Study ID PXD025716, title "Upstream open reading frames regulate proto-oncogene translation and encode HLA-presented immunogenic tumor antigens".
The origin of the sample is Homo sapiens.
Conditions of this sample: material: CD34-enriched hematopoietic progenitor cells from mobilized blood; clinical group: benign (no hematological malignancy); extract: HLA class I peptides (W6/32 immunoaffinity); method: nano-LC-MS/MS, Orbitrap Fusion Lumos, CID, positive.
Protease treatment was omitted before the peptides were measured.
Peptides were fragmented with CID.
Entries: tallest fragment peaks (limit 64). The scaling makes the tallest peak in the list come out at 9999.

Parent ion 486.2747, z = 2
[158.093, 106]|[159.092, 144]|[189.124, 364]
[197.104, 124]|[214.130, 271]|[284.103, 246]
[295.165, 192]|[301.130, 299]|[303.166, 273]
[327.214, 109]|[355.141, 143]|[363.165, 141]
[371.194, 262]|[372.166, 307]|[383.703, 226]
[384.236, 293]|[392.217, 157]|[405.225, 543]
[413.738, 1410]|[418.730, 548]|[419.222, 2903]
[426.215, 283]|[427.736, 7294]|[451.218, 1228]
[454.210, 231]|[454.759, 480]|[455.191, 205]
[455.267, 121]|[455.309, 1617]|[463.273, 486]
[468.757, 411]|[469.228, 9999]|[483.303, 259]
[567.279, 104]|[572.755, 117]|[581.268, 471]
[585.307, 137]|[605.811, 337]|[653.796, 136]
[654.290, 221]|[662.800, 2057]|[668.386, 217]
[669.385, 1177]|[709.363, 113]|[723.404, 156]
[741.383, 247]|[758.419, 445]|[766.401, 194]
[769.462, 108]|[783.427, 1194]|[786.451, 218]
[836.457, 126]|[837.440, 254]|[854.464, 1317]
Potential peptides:
* GRIGVWNAV, 99%
Elemental formula: C44H70N14O11
Monoisotopic mass: 970.5348 Da
Mass error: -0.0 ppm
Share of listed intensity explained: 48%
Backbone bonds with an ion: 7 of 8
Species: Homo sapiens
Measured neutral mass: 970.535 Da
Ions assigned: imm(W) (159.092), y2 (189.124), b2-NH3 (197.104), b2 (214.130), internal WN (301.130), y3 (303.166), b3 (327.214), internal WNA (372.166), b7-NH3²⁺ (383.703), b4 (384.236), b7²⁺ (392.217), b8-H2O²⁺ (418.730), b8-NH3²⁺ (419.222), b8²⁺ (427.736), a5 (455.309), b5 (483.303), b6 (669.385), y7 (758.419), b7-NH3 (766.401), b7 (783.427), b8-H2O (836.457), b8-NH3 (837.440), b8 (854.464)